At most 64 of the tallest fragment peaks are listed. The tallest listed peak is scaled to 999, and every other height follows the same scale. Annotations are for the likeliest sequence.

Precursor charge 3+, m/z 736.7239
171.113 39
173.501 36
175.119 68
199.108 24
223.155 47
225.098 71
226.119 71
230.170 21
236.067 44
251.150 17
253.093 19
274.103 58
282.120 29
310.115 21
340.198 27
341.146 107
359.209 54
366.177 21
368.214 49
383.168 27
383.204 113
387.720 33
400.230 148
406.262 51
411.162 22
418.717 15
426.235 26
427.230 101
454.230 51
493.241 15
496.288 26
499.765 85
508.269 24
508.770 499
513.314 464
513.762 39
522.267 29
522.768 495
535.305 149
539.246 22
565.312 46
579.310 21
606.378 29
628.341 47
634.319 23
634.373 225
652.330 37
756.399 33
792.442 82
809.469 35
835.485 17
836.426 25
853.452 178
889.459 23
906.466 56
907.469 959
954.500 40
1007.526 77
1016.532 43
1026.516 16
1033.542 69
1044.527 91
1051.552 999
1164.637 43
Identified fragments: 175.119 [y1 +R]; 400.230 [y3 +PQ]; 513.314 [y4 +L]; 628.341 [y5 +D]; 756.399 [y6 +Q]; 853.452 [y7 +P]; 427.230 [y7(2+)]; 954.500 [y8 +T]; 1051.552 [y9 +P]; 1164.637 [y10 +I]; 406.262 [b1 +[TMTpro]-T]; 535.305 [b2 +E]; 634.373 [b3 +V]; 792.442 [b5 +TG]; 907.469 [b6 +D]; 1044.527 [b7 +H]; 522.768 [b7(2+)]; 579.310 [b8(2+) +I]; 383.204 [y3-NH3]; 496.288 [y4-NH3]; 836.426 [y7-NH3]; 418.717 [y7-NH3(2+)]; 1033.542 [y9-H2O]; 889.459 [b6-H2O]; 1026.516 [b7-H2O]; 513.762 [b7-H2O(2+)]; 606.378 [a3]; 1016.532 [a7]; 171.113 [int PT-CO]; 199.108 [int PT]; 223.155 [int HI-CO]; 225.098 [int DH-CO]; 226.119 [int PQ]; 251.150 [int HI]; 253.093 [int DH]; 274.103 [int TGD]; 310.115 [int GDH]; 341.146 [int PQD]; 366.177 [int DHI]; 411.162 [int TGDH]; 454.230 [int PQDL]; 539.246 [int PTPQD]; 652.330 [int PTPQDL]
Likeliest peptide: [TMTpro]-TEVTGDHIPTPQDLPQR
Confidence: 0.99
PTMs: a TMTpro tag on the N-terminus
Monoisotopic mass: 2207.1507 Da
Precursor mass error: -0.4 ppm
Share of listed intensity explained: 81%
Bonds covered: 14 of 16
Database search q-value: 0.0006
Neutral mass: 2207.150 Da

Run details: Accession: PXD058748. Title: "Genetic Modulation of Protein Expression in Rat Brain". This one is from Rattus norvegicus. Proteins were digested with trypsin. Mass spectrometer Orbitrap Fusion, fragmentation HCD.